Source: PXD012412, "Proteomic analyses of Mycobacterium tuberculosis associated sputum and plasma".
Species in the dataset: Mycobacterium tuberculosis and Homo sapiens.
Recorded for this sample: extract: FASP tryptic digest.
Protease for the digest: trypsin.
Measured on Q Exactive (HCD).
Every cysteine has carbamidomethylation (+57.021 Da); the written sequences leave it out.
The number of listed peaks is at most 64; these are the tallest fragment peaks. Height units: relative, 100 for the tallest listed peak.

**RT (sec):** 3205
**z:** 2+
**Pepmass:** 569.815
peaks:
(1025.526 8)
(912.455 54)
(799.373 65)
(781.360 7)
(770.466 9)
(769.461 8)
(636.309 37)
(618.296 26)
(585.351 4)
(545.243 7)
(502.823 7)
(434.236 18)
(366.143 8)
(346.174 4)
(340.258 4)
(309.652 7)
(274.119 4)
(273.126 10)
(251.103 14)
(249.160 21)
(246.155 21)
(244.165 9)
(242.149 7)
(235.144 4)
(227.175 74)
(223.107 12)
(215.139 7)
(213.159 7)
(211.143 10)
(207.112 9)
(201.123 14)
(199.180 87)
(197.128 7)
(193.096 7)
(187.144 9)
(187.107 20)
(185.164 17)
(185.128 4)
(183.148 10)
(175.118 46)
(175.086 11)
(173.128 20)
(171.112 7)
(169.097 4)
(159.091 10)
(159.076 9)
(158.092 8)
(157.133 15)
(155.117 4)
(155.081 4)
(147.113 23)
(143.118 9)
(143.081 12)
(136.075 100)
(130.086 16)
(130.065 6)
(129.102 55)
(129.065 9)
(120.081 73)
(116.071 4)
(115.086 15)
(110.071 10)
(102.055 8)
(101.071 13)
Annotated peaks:
  175.12 y1 +R
  434.24 y4 +AST
  636.31 y5 +W[+15.9949]
  799.37 y6 +Y
  912.46 y7 +I
  227.18 b2 +LL
  340.26 b3 +I
  158.09 y1-NH3
  346.17 y3-NH3
  618.30 y5-H2O
  309.65 y5-H2O²⁺
  781.36 y6-H2O
  199.18 a2
  159.08 int AS
  274.12 int W[+15.9949]A
  366.14 int YW[+15.9949]
  136.08 Y immonium
  159.09 W immonium
Proposed sequence: LLIYW[+15.9949]ASTR
Estimated probability: 0.90
Elemental formula: C54H83N13O14
Calculated monoisotopic mass: 1137.6182 Da
Share of listed intensity explained: 50%
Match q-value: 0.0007
Protein: Immunoglobulin kappa variable 4-1 (IGKV4-1, P06312)
Position in protein: 72-80
Taxon: Homo sapiens